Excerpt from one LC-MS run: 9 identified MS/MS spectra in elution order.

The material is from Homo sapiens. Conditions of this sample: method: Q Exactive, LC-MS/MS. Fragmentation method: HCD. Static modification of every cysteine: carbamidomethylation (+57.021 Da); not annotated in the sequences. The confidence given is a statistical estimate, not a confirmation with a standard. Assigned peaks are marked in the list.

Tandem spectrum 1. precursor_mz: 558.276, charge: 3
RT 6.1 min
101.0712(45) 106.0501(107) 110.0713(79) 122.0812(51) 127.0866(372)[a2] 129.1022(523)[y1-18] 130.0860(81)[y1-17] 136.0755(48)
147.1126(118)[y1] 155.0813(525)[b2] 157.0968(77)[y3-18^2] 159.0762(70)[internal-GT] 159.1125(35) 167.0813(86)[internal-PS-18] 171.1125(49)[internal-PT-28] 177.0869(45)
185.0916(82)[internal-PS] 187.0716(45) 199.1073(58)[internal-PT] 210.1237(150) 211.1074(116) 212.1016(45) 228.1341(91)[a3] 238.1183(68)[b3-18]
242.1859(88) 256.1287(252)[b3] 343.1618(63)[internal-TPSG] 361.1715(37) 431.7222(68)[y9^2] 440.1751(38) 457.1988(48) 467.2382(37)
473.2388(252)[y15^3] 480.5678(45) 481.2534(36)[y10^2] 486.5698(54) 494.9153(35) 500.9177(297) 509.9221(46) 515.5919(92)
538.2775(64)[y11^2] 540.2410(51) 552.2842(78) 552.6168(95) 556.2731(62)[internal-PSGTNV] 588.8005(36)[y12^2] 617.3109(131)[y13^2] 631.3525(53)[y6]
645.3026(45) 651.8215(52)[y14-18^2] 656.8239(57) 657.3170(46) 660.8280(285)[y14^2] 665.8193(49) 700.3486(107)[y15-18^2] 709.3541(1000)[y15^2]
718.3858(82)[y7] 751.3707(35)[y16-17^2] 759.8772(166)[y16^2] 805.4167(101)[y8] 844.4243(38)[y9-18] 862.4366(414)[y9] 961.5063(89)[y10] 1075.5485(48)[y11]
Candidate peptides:
1. GPTPSGTNVGSSGRSPSK: probable
Calculated monoisotopic mass: 1671.8176 Da
Intensity explained: 74%
Bonds covered: 12 of 17
Residues the ladder does not order: G1-P2, G13-S17

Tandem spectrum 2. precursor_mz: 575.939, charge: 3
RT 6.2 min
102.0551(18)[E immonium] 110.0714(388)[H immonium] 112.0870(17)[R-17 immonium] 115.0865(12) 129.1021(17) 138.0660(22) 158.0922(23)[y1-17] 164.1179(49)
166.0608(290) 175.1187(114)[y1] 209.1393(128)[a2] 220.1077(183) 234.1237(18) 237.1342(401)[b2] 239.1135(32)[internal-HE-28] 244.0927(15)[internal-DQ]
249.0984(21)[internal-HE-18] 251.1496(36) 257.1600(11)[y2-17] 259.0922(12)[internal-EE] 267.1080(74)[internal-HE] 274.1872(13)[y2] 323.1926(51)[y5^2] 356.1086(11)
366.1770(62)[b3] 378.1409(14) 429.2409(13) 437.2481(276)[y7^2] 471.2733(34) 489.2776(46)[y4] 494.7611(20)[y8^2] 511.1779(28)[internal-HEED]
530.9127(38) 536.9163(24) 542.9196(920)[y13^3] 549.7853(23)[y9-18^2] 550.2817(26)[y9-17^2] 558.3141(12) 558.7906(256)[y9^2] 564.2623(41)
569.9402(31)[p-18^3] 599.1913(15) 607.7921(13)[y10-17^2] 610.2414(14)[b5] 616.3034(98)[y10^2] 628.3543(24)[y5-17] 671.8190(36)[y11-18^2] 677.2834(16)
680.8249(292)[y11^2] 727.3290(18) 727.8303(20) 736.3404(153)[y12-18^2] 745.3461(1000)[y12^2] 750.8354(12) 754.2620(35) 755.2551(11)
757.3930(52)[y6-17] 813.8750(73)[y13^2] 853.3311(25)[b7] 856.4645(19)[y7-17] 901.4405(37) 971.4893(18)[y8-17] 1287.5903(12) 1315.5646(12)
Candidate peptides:
1. VHEEDQDVERSQVR: probable
Calculated monoisotopic mass: 1724.8078 Da
Intensity explained: 83%
Bonds covered: 11 of 13
Residues the ladder does not order: V8-E9, S11-Q12

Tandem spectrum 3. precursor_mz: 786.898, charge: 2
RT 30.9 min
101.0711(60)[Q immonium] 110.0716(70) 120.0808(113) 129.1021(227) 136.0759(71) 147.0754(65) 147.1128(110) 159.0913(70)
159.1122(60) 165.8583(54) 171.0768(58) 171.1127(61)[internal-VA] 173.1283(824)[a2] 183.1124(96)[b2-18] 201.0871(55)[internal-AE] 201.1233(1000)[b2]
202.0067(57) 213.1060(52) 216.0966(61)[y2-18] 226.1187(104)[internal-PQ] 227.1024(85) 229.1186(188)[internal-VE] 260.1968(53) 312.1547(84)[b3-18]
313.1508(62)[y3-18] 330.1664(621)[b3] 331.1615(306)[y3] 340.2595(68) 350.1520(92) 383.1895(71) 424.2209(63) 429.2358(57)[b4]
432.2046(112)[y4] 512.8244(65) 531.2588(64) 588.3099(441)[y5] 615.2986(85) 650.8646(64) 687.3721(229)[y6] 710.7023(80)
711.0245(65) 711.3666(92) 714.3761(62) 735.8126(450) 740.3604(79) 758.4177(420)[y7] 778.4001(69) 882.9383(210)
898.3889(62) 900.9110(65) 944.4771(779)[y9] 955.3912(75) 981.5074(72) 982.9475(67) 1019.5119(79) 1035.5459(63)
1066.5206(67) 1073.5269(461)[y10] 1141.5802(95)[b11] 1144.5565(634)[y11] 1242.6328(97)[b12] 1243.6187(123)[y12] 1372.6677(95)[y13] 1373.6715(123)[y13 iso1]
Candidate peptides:
1. TVEVAEGEAVRTPQS: confident
Calculated monoisotopic mass: 1571.7791 Da
Intensity explained: 68%
Bonds covered: 10 of 14
Residues the ladder does not order: T1-V2, G7-E8, P13-S15

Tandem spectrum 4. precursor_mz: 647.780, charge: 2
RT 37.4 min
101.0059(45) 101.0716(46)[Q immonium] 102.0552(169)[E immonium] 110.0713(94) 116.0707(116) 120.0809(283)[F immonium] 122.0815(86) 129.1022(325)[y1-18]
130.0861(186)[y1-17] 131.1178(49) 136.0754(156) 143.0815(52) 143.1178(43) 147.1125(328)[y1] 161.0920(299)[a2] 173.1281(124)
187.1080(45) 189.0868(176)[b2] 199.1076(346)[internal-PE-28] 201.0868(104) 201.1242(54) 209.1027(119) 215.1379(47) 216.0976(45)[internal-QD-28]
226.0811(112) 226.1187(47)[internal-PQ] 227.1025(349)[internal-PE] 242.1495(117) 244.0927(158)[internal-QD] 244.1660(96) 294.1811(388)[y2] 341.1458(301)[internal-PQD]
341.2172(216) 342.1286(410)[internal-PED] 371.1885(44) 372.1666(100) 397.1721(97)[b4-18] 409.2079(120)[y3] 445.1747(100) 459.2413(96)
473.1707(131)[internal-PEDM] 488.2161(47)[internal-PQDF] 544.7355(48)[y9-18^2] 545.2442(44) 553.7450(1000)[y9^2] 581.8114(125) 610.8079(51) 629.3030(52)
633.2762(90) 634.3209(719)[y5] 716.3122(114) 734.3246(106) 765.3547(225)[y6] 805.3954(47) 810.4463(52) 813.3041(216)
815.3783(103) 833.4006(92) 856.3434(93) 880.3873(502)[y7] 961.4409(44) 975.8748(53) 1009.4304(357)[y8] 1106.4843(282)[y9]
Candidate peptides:
1. TSPEDMPQDFK: probable
Calculated monoisotopic mass: 1293.5547 Da
Intensity explained: 69%
Bonds covered: 8 of 10
Residues the ladder does not order: T1-S2, P7-Q8

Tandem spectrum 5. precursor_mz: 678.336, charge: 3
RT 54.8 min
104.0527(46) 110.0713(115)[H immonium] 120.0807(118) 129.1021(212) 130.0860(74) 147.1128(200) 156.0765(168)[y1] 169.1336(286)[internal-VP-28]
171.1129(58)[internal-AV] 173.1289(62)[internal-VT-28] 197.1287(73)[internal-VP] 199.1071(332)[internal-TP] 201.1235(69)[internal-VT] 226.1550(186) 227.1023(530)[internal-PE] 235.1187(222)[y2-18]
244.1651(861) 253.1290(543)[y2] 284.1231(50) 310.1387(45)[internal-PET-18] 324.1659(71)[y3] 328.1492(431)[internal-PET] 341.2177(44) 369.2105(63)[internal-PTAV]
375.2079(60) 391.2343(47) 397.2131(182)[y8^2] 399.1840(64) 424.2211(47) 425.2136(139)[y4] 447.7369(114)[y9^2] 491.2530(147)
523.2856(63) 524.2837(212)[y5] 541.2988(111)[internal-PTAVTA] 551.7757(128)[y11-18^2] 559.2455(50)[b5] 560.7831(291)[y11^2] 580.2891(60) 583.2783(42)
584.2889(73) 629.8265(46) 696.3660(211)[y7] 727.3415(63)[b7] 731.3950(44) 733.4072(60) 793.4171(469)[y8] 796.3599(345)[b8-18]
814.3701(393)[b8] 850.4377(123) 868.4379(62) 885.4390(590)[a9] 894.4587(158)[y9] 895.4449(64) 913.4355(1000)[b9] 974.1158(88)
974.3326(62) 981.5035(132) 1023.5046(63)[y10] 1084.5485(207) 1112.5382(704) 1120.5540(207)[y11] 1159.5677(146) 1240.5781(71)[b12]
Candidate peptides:
1. DSERAPASVPETPTAVTAPH: confident
Calculated monoisotopic mass: 2031.9861 Da
Intensity explained: 66%
Bonds covered: 13 of 19
Residues the ladder does not order: D1-A5, P6-A7, T14-A15

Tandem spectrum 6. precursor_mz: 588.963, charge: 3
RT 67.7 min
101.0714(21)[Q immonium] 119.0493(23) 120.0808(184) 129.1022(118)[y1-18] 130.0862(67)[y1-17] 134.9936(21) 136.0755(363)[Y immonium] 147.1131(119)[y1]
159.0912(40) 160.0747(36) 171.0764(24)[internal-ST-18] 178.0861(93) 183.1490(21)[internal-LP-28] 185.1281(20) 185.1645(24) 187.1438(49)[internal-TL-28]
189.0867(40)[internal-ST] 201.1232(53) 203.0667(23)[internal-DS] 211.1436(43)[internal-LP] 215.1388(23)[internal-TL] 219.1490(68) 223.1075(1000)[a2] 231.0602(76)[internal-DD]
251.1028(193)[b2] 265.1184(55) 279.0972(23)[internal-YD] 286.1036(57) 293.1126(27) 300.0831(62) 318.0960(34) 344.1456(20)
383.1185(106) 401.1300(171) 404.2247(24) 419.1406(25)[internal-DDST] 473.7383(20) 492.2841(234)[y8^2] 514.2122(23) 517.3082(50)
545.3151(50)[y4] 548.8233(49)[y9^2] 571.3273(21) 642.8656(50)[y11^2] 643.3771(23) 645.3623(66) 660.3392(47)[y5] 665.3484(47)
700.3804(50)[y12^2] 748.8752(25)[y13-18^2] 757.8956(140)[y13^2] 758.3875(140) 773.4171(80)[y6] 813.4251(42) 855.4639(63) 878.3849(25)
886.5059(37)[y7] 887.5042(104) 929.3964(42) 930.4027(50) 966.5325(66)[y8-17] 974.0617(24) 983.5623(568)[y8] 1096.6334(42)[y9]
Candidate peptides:
1. SYDDSTLPLIDRNQK: confident
Calculated monoisotopic mass: 1763.8690 Da
Intensity explained: 66%
Bonds covered: 10 of 14
Residues the ladder does not order: S1-Y2, S5-T6, R12-Q14

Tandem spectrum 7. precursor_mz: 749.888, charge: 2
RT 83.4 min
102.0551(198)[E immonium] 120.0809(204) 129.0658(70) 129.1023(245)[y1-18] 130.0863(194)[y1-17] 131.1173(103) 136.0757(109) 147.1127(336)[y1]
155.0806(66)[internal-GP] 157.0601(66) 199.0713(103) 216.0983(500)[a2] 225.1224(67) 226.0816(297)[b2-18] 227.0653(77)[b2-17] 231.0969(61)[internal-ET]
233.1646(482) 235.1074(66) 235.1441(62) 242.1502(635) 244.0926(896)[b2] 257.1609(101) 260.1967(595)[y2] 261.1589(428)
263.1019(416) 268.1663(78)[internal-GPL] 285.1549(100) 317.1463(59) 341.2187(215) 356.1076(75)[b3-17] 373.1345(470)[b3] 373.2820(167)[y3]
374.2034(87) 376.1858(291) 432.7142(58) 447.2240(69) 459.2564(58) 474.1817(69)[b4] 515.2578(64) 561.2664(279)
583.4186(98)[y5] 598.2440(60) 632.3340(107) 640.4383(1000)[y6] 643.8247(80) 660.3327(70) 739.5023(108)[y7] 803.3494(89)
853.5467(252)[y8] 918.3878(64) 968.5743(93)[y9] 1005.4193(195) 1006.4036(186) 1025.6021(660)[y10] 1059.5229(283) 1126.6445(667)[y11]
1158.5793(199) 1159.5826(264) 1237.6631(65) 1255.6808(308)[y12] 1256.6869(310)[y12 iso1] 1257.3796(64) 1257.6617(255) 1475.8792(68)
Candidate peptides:
1. NEETGDNVGPLIIK: confident
Calculated monoisotopic mass: 1497.7675 Da
Intensity explained: 56%
Bonds covered: 11 of 13
Residues the ladder does not order: N1-E2, P10-L11

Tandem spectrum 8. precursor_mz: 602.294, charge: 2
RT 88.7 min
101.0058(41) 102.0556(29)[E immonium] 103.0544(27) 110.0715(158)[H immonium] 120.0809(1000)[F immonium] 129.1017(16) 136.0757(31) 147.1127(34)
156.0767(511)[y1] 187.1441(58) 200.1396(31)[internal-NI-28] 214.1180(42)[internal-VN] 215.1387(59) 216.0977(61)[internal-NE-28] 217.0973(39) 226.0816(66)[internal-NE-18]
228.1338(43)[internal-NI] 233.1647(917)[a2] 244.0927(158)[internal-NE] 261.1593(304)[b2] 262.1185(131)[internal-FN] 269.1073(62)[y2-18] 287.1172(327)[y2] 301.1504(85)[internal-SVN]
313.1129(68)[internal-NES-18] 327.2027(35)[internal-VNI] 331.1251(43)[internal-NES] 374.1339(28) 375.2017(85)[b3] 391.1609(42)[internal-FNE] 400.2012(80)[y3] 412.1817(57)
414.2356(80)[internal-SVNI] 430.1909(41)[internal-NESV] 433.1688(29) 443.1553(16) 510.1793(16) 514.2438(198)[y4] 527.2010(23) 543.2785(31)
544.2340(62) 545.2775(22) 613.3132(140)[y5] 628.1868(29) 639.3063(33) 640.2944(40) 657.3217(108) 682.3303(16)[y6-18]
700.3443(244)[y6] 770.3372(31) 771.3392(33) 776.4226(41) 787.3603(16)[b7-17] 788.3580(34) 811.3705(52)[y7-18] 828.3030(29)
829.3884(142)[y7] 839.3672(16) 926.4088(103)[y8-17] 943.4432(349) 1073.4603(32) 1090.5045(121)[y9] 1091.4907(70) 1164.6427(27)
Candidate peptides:
1. IFNESVNIMH: confident
Calculated monoisotopic mass: 1202.5754 Da
Intensity explained: 79%
Bonds covered: 9 of 9
Residues the ladder does not order: none

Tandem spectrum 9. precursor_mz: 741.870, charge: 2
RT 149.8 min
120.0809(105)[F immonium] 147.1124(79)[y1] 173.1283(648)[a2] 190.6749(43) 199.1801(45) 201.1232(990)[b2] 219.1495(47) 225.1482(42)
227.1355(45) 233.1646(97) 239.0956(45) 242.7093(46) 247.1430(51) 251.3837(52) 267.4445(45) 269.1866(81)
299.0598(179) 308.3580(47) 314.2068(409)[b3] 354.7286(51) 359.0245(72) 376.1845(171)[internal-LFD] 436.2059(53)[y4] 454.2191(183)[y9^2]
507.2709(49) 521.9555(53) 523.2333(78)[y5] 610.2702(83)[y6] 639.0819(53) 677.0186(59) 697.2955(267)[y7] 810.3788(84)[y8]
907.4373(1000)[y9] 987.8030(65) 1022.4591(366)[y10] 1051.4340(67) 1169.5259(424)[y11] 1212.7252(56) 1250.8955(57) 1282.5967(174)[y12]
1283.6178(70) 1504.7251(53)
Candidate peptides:
1. SLLFDPLSSSSSN(+0.98)K: confident
Calculated monoisotopic mass: 1481.7250 Da
Intensity explained: 77%
Bonds covered: 10 of 13
Residues the ladder does not order: S1-L2, S11-N13